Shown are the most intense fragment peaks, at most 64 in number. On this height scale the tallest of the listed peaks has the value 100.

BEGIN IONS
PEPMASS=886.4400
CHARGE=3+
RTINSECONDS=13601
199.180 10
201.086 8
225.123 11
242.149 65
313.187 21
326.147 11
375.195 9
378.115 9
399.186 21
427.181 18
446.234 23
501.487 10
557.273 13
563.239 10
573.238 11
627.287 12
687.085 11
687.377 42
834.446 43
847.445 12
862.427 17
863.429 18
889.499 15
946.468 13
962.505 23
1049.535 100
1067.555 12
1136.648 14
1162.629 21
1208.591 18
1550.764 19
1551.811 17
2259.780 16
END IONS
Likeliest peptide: IQASTMAFKQ(+0.98)MEQISQFLQAAER, leaning, 70%; alternatively IQASTMAFKQMEQISQFLQAAER isolated at M+1, doubtful, 10%; alternatively IQASTMAFKQMEQ(+0.98)ISQFLQAAER, doubtful, 5%
Protein: Transgelin-2 (TAGLN2, P37802) | Neutral mass: 2656.298 Da
Peak annotations, taking the likeliest candidate:
| m/z | ion |
|---|---|
| 375.195 | y3 |
| 446.234 | y4 |
| 687.377 | y6 |
| 834.446 | y7 |
| 962.505 | y8 |
| 1049.535 | y9 |
| 1162.629 | y10 |
| 1550.764 | y13 |
| 1208.591 | y21^2 |
| 242.149 | b2 |
| 313.187 | b3 |
| 225.123 | b2-17 |
| 201.086 | AE internal |

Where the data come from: Species sampled: Homo sapiens. Sample conditions: material: colon mucosa biopsy (sigmoid); clinical group: ulcerative colitis (non-inflamed tissue); method: nanoLC C18, Q Exactive Plus, positive DDA, label-free. Peptides were generated by digestion with trypsin. Fragmentation mode: HCD.